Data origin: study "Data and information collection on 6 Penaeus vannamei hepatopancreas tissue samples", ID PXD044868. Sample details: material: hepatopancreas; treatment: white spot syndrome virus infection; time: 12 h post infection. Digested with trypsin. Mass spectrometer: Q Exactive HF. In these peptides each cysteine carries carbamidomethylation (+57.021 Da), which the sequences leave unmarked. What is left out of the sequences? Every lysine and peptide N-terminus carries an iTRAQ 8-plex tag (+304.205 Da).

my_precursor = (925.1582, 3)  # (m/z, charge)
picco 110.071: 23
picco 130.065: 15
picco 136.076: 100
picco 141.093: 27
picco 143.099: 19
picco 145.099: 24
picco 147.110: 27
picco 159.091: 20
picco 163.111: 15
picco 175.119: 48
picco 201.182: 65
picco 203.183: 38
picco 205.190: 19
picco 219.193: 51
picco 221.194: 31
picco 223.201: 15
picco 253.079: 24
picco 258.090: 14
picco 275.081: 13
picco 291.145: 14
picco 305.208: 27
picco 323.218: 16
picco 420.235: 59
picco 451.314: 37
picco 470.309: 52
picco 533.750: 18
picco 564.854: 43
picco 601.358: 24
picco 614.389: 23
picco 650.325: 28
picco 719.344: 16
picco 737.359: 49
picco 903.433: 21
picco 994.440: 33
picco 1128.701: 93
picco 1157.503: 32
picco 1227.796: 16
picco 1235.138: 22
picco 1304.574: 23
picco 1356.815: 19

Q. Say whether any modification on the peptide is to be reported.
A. No modification to report.

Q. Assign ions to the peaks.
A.
y(1) +R 175.119
y(4) +PVV 470.309
y(7) +PKE 1128.701
y(7)++ 564.854
y(8)++ +V 614.389
y(9) +E 1356.815
b(1) +D 420.235
b(3) +TE 650.325
b(4) +S 737.359
b(6) +PC 994.440
b(7) +Y 1157.503
b(8) +F 1304.574
b(4)-H2O 719.344
internal PC 258.090
imm(Y) 136.076

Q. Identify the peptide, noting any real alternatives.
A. DTESPCYFLEVPKEPVVR, probability 99%

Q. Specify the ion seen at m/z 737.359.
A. For m/z 737.359, the assignment is b(4): the first 4 residues (DTES), charge 1+.

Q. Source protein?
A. Uncharacterized protein (C7M84_000986, A0A423TV32), residues 135 to 152.

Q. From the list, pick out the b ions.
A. b1, b3, b4, b6, b7 and b8.